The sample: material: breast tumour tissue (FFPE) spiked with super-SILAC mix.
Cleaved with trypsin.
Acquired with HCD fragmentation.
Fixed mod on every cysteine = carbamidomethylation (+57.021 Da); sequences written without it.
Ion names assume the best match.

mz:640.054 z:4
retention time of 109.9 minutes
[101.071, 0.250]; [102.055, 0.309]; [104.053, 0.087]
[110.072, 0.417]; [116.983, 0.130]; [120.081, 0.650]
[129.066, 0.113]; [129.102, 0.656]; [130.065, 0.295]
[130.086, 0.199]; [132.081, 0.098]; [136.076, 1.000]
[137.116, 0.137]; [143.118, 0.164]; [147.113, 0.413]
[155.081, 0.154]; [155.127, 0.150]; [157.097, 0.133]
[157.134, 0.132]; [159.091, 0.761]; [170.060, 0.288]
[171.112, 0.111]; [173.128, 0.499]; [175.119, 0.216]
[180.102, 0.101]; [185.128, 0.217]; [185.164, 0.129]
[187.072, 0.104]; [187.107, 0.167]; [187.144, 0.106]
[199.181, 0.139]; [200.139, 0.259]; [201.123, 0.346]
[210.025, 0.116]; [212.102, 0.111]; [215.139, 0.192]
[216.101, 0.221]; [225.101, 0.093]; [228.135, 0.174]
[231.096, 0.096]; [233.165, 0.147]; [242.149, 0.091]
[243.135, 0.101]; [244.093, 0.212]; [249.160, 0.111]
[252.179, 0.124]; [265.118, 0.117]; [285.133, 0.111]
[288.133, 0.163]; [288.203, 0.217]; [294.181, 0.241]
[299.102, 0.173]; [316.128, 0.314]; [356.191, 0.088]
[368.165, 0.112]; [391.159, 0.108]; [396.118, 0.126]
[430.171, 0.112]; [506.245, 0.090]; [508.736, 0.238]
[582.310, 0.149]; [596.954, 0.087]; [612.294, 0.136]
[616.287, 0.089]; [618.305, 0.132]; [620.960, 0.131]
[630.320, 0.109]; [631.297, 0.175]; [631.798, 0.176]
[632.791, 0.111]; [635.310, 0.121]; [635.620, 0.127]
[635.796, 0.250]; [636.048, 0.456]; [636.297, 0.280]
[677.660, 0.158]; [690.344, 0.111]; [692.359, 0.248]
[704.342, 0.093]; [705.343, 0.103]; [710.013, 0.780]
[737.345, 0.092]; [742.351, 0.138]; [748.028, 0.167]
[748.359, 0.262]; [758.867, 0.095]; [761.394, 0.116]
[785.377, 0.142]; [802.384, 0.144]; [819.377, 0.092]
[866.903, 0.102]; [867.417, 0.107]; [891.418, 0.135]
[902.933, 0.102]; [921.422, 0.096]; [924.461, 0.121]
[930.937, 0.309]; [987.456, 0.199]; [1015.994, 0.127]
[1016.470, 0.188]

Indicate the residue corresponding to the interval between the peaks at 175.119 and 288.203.
Observed 113.084, residue mass 113.084, matched to leucine or isoleucine (L/I).

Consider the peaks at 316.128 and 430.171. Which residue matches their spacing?
The spacing comes out at 114.043. That corresponds to asparagine (N), residue mass 114.043.

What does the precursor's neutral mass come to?
2556.187 Da, obtained as 4 × (m/z − 1.00728).

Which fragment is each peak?
175.119 y1, 288.203 y2, 692.359 y6, 582.310 y10(2+), 690.344 y12(2+), 758.867 y13(2+), 506.245 y13(3+), 802.384 y14(2+), 866.903 y15(2+), 930.937 y17(2+), 620.960 y17(3+), 1015.994 y19(2+), 677.660 y19(3+), 710.013 y20(3+), 748.028 y21(3+), 316.128 b2, 430.171 b3, 631.297 y11-NH3(2+), 288.133 a2, 635.796 parent-NH3(4+), 228.135 internal GLG, 242.149 internal LGA, 102.055 immonium E, 110.072 immonium H, 159.091 immonium W, 631.798 y11-NH3(2+) isotope, 636.048 parent-NH3(4+) isotope, 636.297 parent-NH3(4+) 2nd isotope, 748.359 y21(3+) isotope

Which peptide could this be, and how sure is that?
WENPGLGAESHTDSLRN(deam)SSTEIR
Match probability: 99%

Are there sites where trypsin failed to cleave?
1, located after R16.

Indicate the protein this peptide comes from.
LIM domain and actin-binding protein 1 (LIMA1, Q9UHB6), residues 76 to 98.

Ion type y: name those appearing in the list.
y1, y2, y6, y10, y12, y13, y14, y15, y17, y19, y20 and y21.